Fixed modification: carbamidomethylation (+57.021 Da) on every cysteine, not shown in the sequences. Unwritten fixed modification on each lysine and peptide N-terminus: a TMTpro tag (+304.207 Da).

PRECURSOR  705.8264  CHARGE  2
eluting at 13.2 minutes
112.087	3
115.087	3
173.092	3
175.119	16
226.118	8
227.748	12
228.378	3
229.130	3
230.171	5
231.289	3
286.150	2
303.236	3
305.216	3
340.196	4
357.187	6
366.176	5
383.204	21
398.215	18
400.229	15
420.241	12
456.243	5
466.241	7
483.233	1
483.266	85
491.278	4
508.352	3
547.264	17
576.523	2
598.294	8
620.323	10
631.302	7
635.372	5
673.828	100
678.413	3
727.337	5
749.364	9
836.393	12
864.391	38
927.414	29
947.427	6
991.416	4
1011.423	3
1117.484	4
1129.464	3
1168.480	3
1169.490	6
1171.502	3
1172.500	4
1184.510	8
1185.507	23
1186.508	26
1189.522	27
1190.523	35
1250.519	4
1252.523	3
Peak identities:
175.119 → y1
400.229 → y3
547.264 → y4
991.416 → y8
420.241 → b1
491.278 → b2
620.323 → b3
749.364 → b4
864.391 → b5
1011.423 → b6
286.150 → y2-NH3
383.204 → y3-NH3
483.266 → y4-CH4SO
598.294 → y5-CH4SO
727.337 → y6-CH4SO
927.414 → y8-CH4SO
947.427 → b6-CH4SO
836.393 → a5
673.828 → p-CH4SO^2
112.087 → immonium R-NH3
305.216 → cleaved tag
Proposed peptides:
1. DAEEDM[+15.9949]PQR (prob. 99%)
Chemical formula: C50[13C]7H92N14[15N]2O23S; Calculated monoisotopic mass: 1409.6417 Da; Precursor mass error: -2.5 ppm; Share of listed intensity explained: 61%; Protein match: Mediator of DNA damage checkpoint protein 1 (MDC1, Q14676); Protein positions: 430-438; Order not fixed by the main ion series: P7-Q8

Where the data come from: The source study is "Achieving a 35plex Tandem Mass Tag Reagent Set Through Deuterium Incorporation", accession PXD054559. Organism(s): Homo sapiens. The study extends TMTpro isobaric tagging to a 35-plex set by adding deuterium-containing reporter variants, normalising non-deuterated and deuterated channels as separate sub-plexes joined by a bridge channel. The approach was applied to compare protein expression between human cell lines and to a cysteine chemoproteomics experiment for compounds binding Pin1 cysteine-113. Experimental condition: material: cells. enzyme=trypsin. The method of fragmentation was HCD.